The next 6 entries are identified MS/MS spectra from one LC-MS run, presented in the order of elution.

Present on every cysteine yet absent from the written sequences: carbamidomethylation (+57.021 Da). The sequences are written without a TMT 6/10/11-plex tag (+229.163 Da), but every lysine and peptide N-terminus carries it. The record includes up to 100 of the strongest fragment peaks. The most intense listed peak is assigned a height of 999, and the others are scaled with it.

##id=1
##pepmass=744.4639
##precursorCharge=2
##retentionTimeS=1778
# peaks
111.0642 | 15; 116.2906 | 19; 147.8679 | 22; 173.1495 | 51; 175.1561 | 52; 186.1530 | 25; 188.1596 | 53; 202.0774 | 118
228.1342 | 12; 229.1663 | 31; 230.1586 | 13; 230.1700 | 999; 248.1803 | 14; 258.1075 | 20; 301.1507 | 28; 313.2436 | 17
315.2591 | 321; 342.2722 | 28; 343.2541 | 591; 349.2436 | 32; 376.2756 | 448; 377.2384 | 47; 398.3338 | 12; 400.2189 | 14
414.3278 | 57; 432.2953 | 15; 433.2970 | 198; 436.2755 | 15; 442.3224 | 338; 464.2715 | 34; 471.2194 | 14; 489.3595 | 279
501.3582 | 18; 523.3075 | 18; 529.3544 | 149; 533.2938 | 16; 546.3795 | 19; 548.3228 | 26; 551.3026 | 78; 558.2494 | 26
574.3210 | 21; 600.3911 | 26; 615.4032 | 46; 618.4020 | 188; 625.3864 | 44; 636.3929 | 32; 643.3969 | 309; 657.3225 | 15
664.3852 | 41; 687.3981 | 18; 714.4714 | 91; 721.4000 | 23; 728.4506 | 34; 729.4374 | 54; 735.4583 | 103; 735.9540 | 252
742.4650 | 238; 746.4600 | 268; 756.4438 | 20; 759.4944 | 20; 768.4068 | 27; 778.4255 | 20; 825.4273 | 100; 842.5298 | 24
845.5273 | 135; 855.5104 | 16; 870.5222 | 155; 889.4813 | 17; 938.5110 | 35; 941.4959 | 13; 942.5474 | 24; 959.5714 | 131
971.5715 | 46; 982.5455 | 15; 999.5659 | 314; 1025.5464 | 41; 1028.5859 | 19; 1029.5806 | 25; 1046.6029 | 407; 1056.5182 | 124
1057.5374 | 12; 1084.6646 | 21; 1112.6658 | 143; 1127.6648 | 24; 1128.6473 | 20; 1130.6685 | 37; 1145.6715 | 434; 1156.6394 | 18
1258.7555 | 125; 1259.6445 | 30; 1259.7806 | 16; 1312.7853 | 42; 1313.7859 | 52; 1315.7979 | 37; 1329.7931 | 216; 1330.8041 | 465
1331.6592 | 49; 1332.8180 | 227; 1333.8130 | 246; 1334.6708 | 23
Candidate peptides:
#1 IVSNVQEIK (99%)
Explained intensity: 67%
Peak annotations: [(228.13, "int. VQ"), (230.17, "cleaved tag"), (258.11, "int. QE"), (301.15, "int. VSN"), (315.26, "a1"), (343.25, "b1"), (376.28, "y1"), (400.22, "int. VSNV"), (414.33, "a2"), (442.32, "b2"), (471.22, "int. NVQE"), (489.36, "y2"), (501.36, "a3"), (529.35, "b3"), (600.39, "y3-H2O"), (615.40, "a4"), (618.40, "y3"), (625.39, "b4-H2O"), (643.40, "b4"), (714.47, "a5"), (728.45, "y4-H2O"), (729.44, "y4-NH3"), (735.46, "precursor-H2O++"), (735.95, "precursor-NH3++"), (742.47, "b5"), (746.46, "y4"), (842.53, "a6"), (845.53, "y5"), (870.52, "b6"), (942.55, "y6-NH3"), (959.57, "y6"), (971.57, "a7"), (982.55, "b7-NH3"), (999.57, "b7"), (1028.59, "y7-H2O"), (1029.58, "y7-NH3"), (1046.60, "y7"), (1127.66, "y8-H2O"), (1128.65, "y8-NH3"), (1145.67, "y8")]

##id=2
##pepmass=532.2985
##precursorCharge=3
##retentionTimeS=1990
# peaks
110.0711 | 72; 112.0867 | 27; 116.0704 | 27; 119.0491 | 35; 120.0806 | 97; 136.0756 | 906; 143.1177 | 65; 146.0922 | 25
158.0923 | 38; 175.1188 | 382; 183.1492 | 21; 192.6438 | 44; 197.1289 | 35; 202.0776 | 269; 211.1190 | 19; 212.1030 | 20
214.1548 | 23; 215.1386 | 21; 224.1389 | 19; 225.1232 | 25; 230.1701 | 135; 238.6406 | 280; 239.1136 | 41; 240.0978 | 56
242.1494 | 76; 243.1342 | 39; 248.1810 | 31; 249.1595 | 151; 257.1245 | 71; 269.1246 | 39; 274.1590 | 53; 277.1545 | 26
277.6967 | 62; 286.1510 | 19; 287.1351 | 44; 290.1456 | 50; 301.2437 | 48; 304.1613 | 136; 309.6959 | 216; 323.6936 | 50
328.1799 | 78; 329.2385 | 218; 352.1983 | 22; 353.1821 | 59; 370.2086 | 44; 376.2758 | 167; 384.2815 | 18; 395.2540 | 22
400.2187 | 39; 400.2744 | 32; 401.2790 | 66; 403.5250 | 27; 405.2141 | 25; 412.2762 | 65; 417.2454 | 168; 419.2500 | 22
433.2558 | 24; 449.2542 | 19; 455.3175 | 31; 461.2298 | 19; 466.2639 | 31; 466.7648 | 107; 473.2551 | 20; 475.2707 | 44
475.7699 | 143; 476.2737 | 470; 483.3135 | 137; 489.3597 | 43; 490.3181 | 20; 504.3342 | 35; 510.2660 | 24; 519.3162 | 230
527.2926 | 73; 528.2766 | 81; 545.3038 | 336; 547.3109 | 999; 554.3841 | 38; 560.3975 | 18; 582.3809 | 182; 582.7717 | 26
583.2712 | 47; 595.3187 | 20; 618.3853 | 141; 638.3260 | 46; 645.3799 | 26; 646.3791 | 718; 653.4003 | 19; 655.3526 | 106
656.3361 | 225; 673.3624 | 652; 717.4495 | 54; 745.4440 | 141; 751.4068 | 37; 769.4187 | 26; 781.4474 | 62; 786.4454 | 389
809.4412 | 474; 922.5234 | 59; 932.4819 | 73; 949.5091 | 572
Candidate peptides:
#1 VM(ox)AVYIQQLER (99%)
Explained intensity: 75%
Peak annotations: [(112.09, "imm. R-NH3"), (136.08, "imm. Y"), (158.09, "y1-NH3"), (175.12, "y1"), (214.15, "int. IQ-CO"), (215.14, "int. LE-CO"), (225.12, "int. LE-H2O"), (230.17, "cleaved tag"), (242.15, "int. IQ"), (243.13, "int. LE"), (249.16, "int. YI-CO"), (257.12, "int. QQ"), (277.15, "int. YI"), (286.15, "y2-H2O"), (287.14, "y2-NH3"), (301.24, "a1"), (304.16, "y2"), (328.18, "y5-H2O++"), (329.24, "b1"), (370.21, "int. IQQ"), (400.22, "y3-NH3"), (405.21, "int. YIQ"), (412.28, "b2-CH4SO"), (417.25, "y3"), (476.27, "b2"), (483.31, "b3-CH4SO"), (519.32, "a3"), (527.29, "y4-H2O"), (528.28, "y4-NH3"), (545.30, "y4"), (547.31, "b3"), (582.38, "b4-CH4SO"), (618.39, "a4"), (646.38, "b4"), (655.35, "y5-H2O"), (656.34, "y5-NH3"), (673.36, "y5"), (745.44, "b5-CH4SO"), (769.42, "y6-NH3"), (781.45, "a5"), (786.45, "y6"), (809.44, "b5"), (922.52, "b6"), (932.48, "y7-NH3"), (949.51, "y7")]

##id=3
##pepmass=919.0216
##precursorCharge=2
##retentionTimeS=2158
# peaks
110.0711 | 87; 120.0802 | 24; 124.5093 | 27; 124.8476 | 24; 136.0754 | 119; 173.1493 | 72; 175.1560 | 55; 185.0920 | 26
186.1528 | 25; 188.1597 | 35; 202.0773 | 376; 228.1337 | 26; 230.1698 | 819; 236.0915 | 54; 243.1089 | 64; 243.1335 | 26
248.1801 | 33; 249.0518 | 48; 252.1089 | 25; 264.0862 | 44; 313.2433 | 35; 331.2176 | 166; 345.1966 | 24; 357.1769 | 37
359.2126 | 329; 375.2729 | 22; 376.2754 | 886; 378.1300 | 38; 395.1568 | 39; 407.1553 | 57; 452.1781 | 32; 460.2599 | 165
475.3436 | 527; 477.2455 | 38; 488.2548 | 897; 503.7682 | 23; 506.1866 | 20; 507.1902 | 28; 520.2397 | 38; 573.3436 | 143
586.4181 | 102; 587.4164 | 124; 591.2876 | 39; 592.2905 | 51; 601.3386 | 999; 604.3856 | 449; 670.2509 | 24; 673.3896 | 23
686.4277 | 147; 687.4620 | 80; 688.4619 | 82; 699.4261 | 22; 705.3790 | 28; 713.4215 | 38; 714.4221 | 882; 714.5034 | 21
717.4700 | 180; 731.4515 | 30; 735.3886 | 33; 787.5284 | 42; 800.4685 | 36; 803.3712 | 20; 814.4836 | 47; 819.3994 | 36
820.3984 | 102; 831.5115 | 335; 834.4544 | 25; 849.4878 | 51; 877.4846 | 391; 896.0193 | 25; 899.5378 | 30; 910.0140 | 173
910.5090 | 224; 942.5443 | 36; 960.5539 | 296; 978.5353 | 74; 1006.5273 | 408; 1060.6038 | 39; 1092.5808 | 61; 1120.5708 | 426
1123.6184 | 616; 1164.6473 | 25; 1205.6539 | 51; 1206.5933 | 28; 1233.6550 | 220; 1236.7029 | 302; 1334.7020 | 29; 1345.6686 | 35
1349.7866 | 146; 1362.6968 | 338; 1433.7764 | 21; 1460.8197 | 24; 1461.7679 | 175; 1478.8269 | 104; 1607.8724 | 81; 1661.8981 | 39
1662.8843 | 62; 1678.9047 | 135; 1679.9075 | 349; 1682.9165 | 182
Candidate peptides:
#1 EELIYENIEVK (99%)
Explained intensity: 78%
Peak annotations: [(136.08, "imm. Y"), (228.13, "int. NI"), (230.17, "cleaved tag"), (243.13, "int. EL"), (331.22, "a1"), (357.18, "int. ENI"), (359.21, "b1"), (376.28, "y1"), (407.16, "int. YEN"), (460.26, "a2"), (475.34, "y2"), (488.25, "b2"), (520.24, "int. IYEN"), (573.34, "a3"), (601.34, "b3"), (604.39, "y3"), (686.43, "a4"), (714.42, "b4"), (717.47, "y4"), (814.48, "y5-NH3"), (831.51, "y5"), (849.49, "a5"), (877.48, "b5"), (910.01, "precursor-H2O++"), (910.51, "precursor-NH3++"), (942.54, "y6-H2O"), (960.55, "y6"), (978.54, "a6"), (1006.53, "b6"), (1092.58, "a7"), (1120.57, "b7"), (1123.62, "y7"), (1205.65, "a8"), (1233.66, "b8"), (1236.70, "y8"), (1334.70, "a9"), (1345.67, "b9-NH3"), (1349.79, "y9"), (1362.70, "b9"), (1433.78, "a10"), (1460.82, "y10-H2O"), (1461.77, "b10"), (1478.83, "y10")]

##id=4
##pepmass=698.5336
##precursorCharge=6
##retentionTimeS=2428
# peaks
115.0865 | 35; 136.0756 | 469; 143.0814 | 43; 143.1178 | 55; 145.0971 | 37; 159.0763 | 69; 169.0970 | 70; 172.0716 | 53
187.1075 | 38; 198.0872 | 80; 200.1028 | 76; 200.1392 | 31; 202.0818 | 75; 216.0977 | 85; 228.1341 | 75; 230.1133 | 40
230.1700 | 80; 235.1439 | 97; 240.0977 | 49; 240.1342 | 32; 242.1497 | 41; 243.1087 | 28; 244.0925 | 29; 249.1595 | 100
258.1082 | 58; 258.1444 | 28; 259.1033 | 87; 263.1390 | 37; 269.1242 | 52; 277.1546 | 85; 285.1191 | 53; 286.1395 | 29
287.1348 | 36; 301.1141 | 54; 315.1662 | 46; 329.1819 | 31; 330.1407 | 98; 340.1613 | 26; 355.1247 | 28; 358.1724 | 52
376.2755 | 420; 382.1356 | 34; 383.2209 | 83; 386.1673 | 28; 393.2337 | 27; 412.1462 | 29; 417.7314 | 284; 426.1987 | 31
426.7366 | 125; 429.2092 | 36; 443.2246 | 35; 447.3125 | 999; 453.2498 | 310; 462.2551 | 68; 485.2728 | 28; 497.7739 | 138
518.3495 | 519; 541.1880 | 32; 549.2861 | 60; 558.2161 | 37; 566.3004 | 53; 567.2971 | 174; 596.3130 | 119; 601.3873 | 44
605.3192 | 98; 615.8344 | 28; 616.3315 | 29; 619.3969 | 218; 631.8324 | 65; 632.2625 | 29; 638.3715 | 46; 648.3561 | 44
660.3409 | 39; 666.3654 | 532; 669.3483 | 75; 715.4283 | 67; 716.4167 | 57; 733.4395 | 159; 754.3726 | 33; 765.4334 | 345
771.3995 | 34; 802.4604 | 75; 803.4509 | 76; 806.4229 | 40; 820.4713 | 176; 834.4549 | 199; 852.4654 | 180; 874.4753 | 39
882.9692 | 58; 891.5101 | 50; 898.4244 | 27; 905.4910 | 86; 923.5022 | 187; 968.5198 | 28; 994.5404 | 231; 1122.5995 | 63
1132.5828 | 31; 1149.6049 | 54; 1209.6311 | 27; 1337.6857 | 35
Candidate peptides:
#1 YSSVVSAAQSAGISNLQVQEQDGILYVSGNASNTAAK (99%)
Explained intensity: 79%
Peak annotations: [(115.09, "int. AA-CO"), (136.08, "imm. Y"), (143.08, "int. AA"), (159.08, "int. SA"), (169.10, "int. SV-H2O"), (172.07, "int. GN"), (187.11, "int. SV"), (198.09, "int. QS-H2O"), (200.10, "int. AQ"), (200.14, "int. NL-CO"), (202.08, "int. SN"), (216.10, "int. QS"), (228.13, "int. NL"), (230.11, "int. SAA"), (230.17, "cleaved tag"), (235.14, "int. YV-CO"), (240.10, "int. QE-H2O"), (240.13, "int. VSA-H2O"), (242.15, "int. LQ"), (243.11, "int. GNA"), (244.09, "int. QD"), (249.16, "int. LY-CO"), (258.11, "int. QE"), (258.14, "int. VSA"), (259.10, "int. SGN"), (263.14, "int. YV"), (269.12, "int. AQS-H2O"), (277.15, "int. LY"), (286.14, "int. DGI"), (287.13, "int. AQS"), (301.11, "int. QDG"), (315.17, "int. ISN"), (329.18, "int. VSAA"), (330.14, "int. SGNA"), (358.17, "int. SAAQ"), (376.28, "y1"), (386.17, "int. QEQ"), (393.23, "b1"), (443.22, "int. SNLQ"), (447.31, "y2"), (462.26, "b2-H2O"), (518.35, "y3"), (549.29, "b3-H2O"), (566.30, "y10-H2O++"), (567.30, "b3"), (601.39, "y4-H2O"), (615.83, "y11-H2O++"), (616.33, "y11-NH3++"), (619.40, "y4"), (638.37, "a4"), (648.36, "b4-H2O"), (666.37, "b4"), (715.43, "y5-H2O"), (716.42, "y5-NH3"), (733.44, "y5"), (765.43, "b5"), (802.46, "y6-H2O"), (803.45, "y6-NH3"), (820.47, "y6"), (834.45, "b6-H2O"), (852.47, "b6"), (874.48, "y7-NH3"), (891.51, "y7"), (923.50, "b7"), (994.54, "b8"), (1122.60, "b9"), (1132.58, "y10-NH3"), (1149.60, "y10"), (1209.63, "b10"), (1337.69, "b12")]

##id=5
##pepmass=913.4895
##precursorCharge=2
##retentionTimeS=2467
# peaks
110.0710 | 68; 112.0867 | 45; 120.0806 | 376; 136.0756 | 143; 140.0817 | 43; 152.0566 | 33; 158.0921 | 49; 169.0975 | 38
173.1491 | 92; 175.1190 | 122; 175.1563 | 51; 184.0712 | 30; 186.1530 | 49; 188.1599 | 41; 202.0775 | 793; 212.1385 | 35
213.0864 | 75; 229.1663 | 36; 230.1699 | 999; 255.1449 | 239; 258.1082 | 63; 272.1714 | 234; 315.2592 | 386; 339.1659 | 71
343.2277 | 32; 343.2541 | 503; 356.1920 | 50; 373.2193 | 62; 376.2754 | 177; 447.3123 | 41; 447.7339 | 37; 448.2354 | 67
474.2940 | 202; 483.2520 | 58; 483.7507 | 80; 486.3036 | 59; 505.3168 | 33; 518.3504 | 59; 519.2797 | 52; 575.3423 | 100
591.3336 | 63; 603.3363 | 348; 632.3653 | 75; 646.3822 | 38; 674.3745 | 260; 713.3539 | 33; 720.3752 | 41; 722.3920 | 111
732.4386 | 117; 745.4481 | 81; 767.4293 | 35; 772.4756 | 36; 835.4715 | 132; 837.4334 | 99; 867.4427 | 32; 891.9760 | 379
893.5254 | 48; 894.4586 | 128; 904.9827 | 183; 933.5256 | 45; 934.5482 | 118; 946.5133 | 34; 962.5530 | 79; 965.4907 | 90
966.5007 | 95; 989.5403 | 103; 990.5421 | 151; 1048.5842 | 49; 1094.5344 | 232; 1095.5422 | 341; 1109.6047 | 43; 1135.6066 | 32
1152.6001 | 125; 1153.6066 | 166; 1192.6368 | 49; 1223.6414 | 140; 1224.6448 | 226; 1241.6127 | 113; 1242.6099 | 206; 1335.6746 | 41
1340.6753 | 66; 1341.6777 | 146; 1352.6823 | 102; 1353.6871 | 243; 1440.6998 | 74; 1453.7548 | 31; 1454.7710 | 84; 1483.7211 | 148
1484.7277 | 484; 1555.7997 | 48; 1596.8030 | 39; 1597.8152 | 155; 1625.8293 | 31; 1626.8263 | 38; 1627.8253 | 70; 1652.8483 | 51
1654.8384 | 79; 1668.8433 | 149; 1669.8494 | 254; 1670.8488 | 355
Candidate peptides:
#1 IMEAYGAEFVLTPR (99%)
Explained intensity: 47%
Peak annotations: [(112.09, "imm. R-NH3"), (120.08, "imm. F"), (136.08, "imm. Y"), (158.09, "y1-NH3"), (175.12, "y1"), (230.17, "cleaved tag"), (255.14, "y2-NH3"), (258.11, "int. GAE"), (272.17, "y2"), (315.26, "a1"), (343.25, "b1"), (356.19, "y3-NH3"), (373.22, "y3"), (474.29, "b2"), (486.30, "y4"), (575.34, "a3"), (603.34, "b3"), (646.38, "a4"), (674.37, "b4"), (732.44, "y6"), (837.43, "b5"), (894.46, "b6"), (904.98, "precursor-NH3++"), (965.49, "b7"), (966.50, "b7 M+1"), (989.54, "y9"), (1094.53, "b8"), (1152.60, "y10"), (1153.61, "y10 M+1"), (1223.64, "y11"), (1241.61, "b9"), (1340.68, "b10"), (1352.68, "y12"), (1453.75, "b11"), (1483.72, "y13")]

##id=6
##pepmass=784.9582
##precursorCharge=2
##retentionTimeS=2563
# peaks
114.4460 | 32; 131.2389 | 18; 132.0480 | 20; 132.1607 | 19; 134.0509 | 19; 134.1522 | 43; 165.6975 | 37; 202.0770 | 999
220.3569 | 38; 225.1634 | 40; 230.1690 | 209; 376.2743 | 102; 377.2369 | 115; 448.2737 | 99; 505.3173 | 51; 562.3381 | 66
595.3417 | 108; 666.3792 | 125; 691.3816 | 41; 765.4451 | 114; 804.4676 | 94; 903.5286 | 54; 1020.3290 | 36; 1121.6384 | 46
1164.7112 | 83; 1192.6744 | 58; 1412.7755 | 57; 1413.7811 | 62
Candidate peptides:
#1 FAFAVLEGEK (99%)
Explained intensity: 46%
Peak annotations: [(230.17, "cleaved tag"), (376.27, "y1"), (377.24, "b1"), (448.27, "b2"), (505.32, "y2"), (562.34, "y3"), (595.34, "b3"), (666.38, "b4"), (691.38, "y4"), (765.45, "b5"), (804.47, "y5"), (903.53, "y6"), (1121.64, "y8"), (1192.67, "y9")]

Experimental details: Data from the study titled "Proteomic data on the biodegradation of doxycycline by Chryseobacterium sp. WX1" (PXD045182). Sample from Chryseobacterium sp. P567. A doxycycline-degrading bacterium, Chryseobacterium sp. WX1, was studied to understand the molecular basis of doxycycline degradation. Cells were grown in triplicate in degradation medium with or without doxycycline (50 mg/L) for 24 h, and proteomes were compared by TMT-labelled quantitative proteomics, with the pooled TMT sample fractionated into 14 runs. Proteins were subjected to digestion with trypsin. MS/MS on Orbitrap Exploris 480, fragmentation by HCD.